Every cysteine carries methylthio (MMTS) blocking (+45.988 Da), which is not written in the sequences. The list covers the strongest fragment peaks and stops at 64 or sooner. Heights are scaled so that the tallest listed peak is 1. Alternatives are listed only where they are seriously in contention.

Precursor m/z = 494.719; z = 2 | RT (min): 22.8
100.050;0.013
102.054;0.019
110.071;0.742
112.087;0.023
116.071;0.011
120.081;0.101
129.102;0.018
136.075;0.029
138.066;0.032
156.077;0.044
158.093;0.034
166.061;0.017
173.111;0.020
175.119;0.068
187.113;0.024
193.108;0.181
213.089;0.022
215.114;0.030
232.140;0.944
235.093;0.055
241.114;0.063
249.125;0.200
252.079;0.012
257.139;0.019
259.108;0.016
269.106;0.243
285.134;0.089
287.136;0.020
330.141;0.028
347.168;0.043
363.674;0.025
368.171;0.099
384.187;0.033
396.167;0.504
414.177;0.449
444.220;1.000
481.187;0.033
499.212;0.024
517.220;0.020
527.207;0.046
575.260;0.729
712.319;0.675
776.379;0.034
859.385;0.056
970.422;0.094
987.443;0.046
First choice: EFHMPDGR, confident, 99%
Modified residues: none | Elemental formula: C42H61N13O13S | Explained intensity: 88% | Cleavages seen: 7 of 7 | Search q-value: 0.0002 | Source protein: Vitellogenin (EOD39_13742, A0A662YPA3) | Measured neutral mass: 987.423 Da | Order not fixed by the main ion series: none
Peak identities: 444.220 (y4), 232.140 (y2), 110.071 (imm(H)), 575.260 (y5), 712.319 (y6), 396.167 (b3-H2O), 414.177 (b3), 269.106 (int HM), 249.125 (a2), 120.081 (imm(F)), 285.134 (int FH), 175.119 (y1), 241.114 (int HM-CO), 859.385 (y7), 527.207 (b4-H2O), 347.168 (y3), 158.093 (y1-NH3), 481.187 (int HMPD), 215.114 (y2-NH3), 330.141 (y3-NH3), 112.087 (imm(R-NH3)), 213.089 (int PD), 257.139 (int FH-CO), 102.054 (a1), 259.108 (b2-H2O)

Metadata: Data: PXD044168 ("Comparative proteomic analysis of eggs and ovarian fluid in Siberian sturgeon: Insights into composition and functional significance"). Sampled organism(s): Acipenser baerii. The protease used was trypsin. Acquisition instrument: Orbitrap Exploris 480.